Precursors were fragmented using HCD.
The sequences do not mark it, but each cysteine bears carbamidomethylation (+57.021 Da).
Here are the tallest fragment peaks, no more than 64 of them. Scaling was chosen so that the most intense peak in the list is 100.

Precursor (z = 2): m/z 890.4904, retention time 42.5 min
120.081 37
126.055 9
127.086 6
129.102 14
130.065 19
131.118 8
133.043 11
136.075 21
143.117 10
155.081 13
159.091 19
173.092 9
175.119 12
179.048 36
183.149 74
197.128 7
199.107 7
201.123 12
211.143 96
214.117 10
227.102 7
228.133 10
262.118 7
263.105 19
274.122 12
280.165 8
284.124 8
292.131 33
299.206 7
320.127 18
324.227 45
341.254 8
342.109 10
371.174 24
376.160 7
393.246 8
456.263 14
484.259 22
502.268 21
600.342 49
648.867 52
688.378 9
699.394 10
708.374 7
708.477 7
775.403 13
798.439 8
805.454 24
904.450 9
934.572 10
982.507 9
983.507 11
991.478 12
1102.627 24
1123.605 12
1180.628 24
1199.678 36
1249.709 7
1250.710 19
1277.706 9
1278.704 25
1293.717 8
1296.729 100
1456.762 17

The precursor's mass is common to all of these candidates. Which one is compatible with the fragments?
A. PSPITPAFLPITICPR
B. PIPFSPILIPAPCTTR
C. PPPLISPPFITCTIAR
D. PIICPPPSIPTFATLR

Best fit: D
Compare the matched b and y ions: 2 for A, 2 for B, 2 for C and 11 for D.

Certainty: 0.90
Annotation:
mz,ion
120.081,imm(F)
133.043,imm(C(cam))
155.081,internal-AT-H2O
173.092,internal-AT
175.119,y1
183.149,a2
199.107,internal-PT
201.123,internal-SI
211.143,b2
274.122,internal-IC
324.227,b3
371.174,internal-ICP
456.263,a4
484.259,b4
600.342,y11^2+
648.867,y12^2+
805.454,y7
1102.627,y10
1199.678,y11
1296.729,y12
1456.762,y13